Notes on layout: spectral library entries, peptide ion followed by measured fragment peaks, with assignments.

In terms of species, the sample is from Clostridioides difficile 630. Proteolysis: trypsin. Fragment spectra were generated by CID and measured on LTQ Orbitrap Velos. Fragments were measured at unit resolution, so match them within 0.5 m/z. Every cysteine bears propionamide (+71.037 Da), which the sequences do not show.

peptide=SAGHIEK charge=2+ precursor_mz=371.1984
129.07:52
130.05:44
131.06:238 a2
147.06:108 y1
159.09:195 b2
175.21:23
216.12:22 b3
258.24:39 y2-H2O
263.70:38
276.25:86 y2
285.09:47
292.29:302 y5^2+
296.95:57
325.32:27
327.62:186
328.28:60
336.38:25
338.35:28
339.42:22
343.53:59
344.61:65
345.31:28
349.19:77
349.97:60
353.22:225 b4
354.35:58 b4 iso1
355.13:816
356.43:75
358.41:22
359.35:44
360.12:88
361.54:168
362.36:345 p-H2O^2+
364.78:119
365.67:199
389.31:91 y3
421.96:52
438.37:45
442.40:23
455.56:24
462.33:42
466.28:121 b5
467.35:23 b5 iso1
471.40:112
489.52:26
490.42:29
491.49:24
498.98:29
499.94:393
500.99:22
506.47:25
525.38:23
526.44:80 y4
527.47:26 y4 iso1
565.35:37 y5-H2O
567.40:27
577.42:26 b6-H2O
583.38:999 y5
584.37:293 y5 iso1
595.35:382 b6
596.38:110 b6 iso1
613.40:82
641.40:32
654.53:64
Probability: 99%

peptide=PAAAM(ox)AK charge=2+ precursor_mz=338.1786
129.08:41 y1-H2O
141.08:229 a2
142.09:17
147.17:13
169.09:277 b2
170.11:21
179.12:13
181.10:85
182.15:14
218.21:10
240.14:57 b3
245.04:28
263.19:56
264.27:13
280.47:11
292.60:15
296.26:20
305.37:128
306.33:837
309.21:14
311.22:17
319.14:10
320.17:19
321.16:20
328.38:269
329.32:157
365.18:25 y3
393.21:11
411.27:238
412.26:72
413.27:13
436.29:98 y4
437.29:25 y4 iso1
443.32:58
444.33:10
458.25:12
461.37:13
465.40:12
495.24:13
507.31:999 y5
508.33:191 y5 iso1
514.40:19
529.34:42 b6
547.32:30
559.28:81
560.30:46
561.36:15
578.35:499 y6
579.34:88 y6 iso1
Probability: 99%